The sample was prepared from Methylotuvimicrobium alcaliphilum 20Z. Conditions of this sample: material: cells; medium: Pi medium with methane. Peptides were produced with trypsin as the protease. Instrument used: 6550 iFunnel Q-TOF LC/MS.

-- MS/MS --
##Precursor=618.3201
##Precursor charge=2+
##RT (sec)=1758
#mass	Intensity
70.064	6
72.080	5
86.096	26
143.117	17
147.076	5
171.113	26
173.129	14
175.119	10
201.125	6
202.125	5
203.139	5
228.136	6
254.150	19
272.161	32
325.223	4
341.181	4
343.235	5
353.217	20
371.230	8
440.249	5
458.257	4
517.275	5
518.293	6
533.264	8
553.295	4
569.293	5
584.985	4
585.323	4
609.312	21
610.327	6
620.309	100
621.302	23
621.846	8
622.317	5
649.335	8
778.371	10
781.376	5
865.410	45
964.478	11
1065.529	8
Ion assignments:
72.080  imm(V)
86.096  imm(L/I)
143.117  a2
171.113  b2
173.129  int. TV-28
175.119  y1
201.125  int. TV
254.150  b3-18
272.161  b3
343.235  a4
353.217  b4-18
371.230  b4
440.249  b5-18
458.257  b5
518.293  y4
533.264  y9^2
569.293  b6-18
609.312  p-18^2
649.335  y5
778.371  y6
865.410  y7
964.478  y8
1065.529  y9
Proposed sequence: GLTVSEMTELR, probable
Elemental formula: C51H90N14O19S
Share of listed intensity explained: 61%
Cleavages seen: 7 of 10
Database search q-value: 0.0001
Protein: Large ribosomal subunit protein uL10 (rplJ, G4STN0)
Location: 32-42
Species: Methylotuvimicrobium alcaliphilum
Neutral mass: 1234.626 Da